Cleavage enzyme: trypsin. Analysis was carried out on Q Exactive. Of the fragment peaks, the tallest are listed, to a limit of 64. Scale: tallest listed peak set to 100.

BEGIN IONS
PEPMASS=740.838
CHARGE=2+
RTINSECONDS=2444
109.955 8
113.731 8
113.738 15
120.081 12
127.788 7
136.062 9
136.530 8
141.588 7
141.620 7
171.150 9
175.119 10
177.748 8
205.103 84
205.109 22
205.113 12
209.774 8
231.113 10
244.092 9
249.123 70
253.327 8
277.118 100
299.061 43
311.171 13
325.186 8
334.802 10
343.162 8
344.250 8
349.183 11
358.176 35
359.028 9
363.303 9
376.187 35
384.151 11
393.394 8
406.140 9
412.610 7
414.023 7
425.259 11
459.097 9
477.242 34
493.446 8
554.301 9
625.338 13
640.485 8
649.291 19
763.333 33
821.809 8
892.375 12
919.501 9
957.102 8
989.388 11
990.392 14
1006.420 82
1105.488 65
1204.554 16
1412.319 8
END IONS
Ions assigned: 175.119: y1 | 349.183: y3 | 477.242: y4 | 649.291: y6 | 763.333: y7 | 892.375: y8 | 1006.420: y9 | 1105.488: y10 | 1204.554: y11 | 277.118: b2 | 376.187: b3 | 989.388: y9-NH3 | 358.176: b3-H2O | 249.123: a2 | 244.092: NE internal | 343.162: VNE internal | 120.081: imm F | 990.392: y9-NH3 isotope
Proposed sequence: EFVVNENGDQSSR
Estimated confidence: high, 99%
Also possible: -
PTMs: none | Formula: C60H93N19O25 | Explained intensity: 55% | Precursor neutral mass: 1479.661 Da | Stretches of unproven order: E1-F2, G8-D9